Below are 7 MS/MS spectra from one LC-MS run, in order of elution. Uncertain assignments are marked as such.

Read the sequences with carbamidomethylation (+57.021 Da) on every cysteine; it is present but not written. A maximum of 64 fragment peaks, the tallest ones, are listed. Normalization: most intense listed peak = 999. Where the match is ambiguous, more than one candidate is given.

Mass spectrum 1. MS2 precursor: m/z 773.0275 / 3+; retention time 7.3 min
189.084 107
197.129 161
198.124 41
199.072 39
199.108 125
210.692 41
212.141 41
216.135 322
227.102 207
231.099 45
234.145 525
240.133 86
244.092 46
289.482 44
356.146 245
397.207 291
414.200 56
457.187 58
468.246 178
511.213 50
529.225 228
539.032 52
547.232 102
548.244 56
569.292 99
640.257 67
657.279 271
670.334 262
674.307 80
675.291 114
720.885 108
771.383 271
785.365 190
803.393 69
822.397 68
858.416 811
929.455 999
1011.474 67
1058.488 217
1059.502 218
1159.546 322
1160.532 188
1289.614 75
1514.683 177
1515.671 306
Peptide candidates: not identified

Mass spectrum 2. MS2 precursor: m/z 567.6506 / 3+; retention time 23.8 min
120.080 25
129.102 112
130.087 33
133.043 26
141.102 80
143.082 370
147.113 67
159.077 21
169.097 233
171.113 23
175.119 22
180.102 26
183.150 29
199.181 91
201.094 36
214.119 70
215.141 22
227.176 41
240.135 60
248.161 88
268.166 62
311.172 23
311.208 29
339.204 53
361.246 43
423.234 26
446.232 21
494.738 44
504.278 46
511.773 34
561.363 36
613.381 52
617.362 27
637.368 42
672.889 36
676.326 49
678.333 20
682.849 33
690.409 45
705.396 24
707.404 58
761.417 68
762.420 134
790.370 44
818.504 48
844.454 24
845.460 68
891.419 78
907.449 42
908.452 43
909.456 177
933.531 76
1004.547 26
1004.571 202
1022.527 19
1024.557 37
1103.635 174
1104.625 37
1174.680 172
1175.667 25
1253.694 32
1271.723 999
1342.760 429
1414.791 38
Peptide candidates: no confident match

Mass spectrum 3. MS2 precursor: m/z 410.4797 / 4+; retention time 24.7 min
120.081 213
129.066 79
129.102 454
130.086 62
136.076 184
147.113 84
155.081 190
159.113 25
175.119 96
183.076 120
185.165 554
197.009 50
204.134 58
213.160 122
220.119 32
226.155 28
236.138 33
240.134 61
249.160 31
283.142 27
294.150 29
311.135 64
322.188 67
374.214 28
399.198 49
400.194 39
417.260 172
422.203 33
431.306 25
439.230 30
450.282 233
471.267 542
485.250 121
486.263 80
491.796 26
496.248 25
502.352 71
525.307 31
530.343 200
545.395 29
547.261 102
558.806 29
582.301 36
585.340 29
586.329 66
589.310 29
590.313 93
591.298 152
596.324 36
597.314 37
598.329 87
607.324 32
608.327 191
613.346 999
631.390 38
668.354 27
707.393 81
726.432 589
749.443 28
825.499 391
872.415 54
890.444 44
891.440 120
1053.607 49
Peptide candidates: {"EAQKGGSGVVIYFRK": 0.90}
Peak assignments: y1 147.11, y3 450.28, y4 613.35, y5 726.43, y6 825.50, y1-H2O 129.10, y1-NH3 130.09, y4-NH3 596.32, b2-H2O 183.08, b3-H2O 311.14, b4-H2O 439.23, b4-H2O(2+) 220.12, b5-H2O 496.25, b9-NH3(2+) 399.20, internal VI-CO 185.17, internal VI 213.16, imm(F) 120.08, imm(Y) 136.08
Apparently also in the isolation window: RLFLTQPAQR/3 at m/z 410.57, with y1 175.12, y3 374.21, b3 417.26, y4 471.27, b4 530.34, b5 631.39

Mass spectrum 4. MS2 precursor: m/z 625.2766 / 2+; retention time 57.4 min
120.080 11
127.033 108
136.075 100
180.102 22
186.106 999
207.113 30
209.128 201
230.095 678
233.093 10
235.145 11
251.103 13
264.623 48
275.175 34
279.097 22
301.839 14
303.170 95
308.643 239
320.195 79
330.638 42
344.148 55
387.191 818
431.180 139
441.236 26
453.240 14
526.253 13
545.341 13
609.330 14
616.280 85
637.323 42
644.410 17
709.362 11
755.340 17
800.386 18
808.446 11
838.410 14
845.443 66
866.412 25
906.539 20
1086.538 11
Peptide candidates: unassigned

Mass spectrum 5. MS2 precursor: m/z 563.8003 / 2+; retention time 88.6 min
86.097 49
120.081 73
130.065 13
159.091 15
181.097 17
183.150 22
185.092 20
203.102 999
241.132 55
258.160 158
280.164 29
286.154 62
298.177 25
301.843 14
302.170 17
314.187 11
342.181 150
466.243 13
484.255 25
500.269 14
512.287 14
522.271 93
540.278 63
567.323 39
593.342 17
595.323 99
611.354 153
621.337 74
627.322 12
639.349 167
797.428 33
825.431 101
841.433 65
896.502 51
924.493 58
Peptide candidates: none found

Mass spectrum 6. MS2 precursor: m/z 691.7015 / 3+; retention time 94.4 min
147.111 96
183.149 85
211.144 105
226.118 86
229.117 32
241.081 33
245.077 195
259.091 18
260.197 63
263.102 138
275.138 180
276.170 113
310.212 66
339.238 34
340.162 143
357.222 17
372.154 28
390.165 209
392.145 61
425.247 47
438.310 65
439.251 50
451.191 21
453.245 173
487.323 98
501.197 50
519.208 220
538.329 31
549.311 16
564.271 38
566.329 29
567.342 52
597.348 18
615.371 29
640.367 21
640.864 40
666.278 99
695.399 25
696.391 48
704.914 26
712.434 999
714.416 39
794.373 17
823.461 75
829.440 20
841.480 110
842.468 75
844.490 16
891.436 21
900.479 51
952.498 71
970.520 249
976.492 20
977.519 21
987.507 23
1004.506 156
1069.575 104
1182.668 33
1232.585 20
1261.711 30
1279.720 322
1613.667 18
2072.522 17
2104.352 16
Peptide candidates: unassigned

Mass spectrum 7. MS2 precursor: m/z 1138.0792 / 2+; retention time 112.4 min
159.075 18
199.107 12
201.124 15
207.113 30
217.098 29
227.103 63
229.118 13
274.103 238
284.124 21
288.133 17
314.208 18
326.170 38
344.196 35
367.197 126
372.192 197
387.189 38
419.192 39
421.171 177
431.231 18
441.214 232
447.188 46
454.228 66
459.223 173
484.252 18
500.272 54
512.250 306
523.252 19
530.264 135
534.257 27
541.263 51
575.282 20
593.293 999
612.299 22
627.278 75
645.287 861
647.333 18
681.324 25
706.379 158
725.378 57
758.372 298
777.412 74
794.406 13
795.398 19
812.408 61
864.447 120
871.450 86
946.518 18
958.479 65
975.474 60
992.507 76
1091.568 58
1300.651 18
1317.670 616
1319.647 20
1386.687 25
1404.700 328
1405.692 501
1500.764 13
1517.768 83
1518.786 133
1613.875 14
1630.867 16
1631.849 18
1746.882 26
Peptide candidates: unassigned

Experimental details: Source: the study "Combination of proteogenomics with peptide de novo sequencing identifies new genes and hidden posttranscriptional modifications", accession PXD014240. Species of origin: Sordaria macrospora. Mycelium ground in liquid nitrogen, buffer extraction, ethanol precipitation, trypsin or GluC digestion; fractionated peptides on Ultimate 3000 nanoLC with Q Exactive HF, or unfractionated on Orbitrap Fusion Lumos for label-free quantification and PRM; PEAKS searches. Sample details: strain: R19027 (wild type); genotype: wild type; genome: PRJNA391581; material: mycelium; time: 7 days; medium: BMM liquid medium; method: trypsin digestion, pH 8. Cleavage enzyme: trypsin.